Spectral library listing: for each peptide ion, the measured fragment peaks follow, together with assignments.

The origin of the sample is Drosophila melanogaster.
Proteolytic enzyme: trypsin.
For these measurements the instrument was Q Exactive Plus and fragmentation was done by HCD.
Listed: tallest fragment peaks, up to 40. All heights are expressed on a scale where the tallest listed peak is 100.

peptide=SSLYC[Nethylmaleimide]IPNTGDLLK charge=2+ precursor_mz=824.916
129.1024/2 <y1-H2O>
130.0863/2 <y1-NH3>
136.0758/13 <Imm-Y>
147.1127/3 <y1>
175.0716/4 <b2>
175.1190/2
201.0691/2
201.1233/2 <internal SL>
249.1598/4
270.1448/28 <b3-H2O>
288.1555/15 <b3>
314.1535/3
346.1760/5
364.1323/4 <internal YC[Nethylmaleimide]-CO>
373.2814/2 <y3>
392.1274/12 <internal YC[Nethylmaleimide]>
423.2243/3 <a4>
433.2080/3 <b4-H2O>
451.2195/5 <b4>
452.2510/3
485.1990/6 <internal PNTGD>
498.2022/2
505.2100/6 <internal LYC[Nethylmaleimide]>
545.3302/2 <y5>
574.2340/2
598.2841/4 <internal PNTGDL>
646.3780/2 <y6>
651.2803/3 <a5>
661.2640/2 <b5-H2O>
679.2772/4 <b5>
693.3576/2
711.3675/3
760.4207/3 <y7>
793.4289/5
839.4609/2 <y8-H2O>
840.4498/3 <y8-NH3>
857.4727/100 <y8>
970.5582/15 <y9>
1198.6138/26 <y10>
1361.6766/16 <y11>
Reliability: 99%